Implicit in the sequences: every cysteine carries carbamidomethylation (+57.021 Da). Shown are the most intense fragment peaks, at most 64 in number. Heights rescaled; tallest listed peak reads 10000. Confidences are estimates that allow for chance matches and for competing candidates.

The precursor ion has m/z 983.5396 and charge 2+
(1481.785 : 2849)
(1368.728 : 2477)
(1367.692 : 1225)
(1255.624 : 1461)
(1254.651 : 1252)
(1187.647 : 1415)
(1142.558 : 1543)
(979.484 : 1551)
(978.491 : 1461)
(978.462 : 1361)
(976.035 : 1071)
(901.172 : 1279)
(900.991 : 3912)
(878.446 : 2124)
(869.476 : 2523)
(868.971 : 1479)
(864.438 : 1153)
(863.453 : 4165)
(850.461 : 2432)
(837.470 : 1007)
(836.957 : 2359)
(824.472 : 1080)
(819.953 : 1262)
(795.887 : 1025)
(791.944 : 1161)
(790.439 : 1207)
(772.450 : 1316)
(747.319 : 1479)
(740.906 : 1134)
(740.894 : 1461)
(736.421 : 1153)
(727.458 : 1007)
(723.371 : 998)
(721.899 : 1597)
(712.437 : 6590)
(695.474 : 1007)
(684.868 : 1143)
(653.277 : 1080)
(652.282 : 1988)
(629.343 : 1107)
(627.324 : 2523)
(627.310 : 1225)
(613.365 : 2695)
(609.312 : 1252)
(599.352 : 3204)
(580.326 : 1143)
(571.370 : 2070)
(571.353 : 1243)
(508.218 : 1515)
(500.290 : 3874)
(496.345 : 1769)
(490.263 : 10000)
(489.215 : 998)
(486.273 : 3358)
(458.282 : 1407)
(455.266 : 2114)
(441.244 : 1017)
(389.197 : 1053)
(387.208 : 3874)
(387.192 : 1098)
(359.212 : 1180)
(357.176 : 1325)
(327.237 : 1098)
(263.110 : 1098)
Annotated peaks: 490.263 [y5], 627.324 [y6 +H], 863.453 [y8 +HV], 978.491 [y9 +D], 1254.651 [y11 +LY], 1367.692 [y12 +I], 740.906 [y13^2 +I], 790.439 [y14^2 +V], 387.208 [b4], 486.273 [b5 +V], 599.352 [b6 +I], 712.437 [b7 +I], 836.957 [b15^2], 900.991 [b17^2 +GA], 359.212 [a4], 458.282 [a5]
Peptide matches: {"VMVGVIILYDHVHPVGAF": "99%"}
Modifications: none; Chemical formula: C94H144N22O22S; Monoisotopic mass: 1965.0546 Da; Mass error: +5.1 ppm; Bond coverage: 10 of 17; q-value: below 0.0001; Precursor neutral mass: 1965.065 Da; Cleavage: one end was not made by the enzyme

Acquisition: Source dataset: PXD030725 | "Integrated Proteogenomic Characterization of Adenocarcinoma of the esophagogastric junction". The analysed material came from Homo sapiens. Proteins were cut into peptides with trypsin. Instrument for these spectra: autoflex.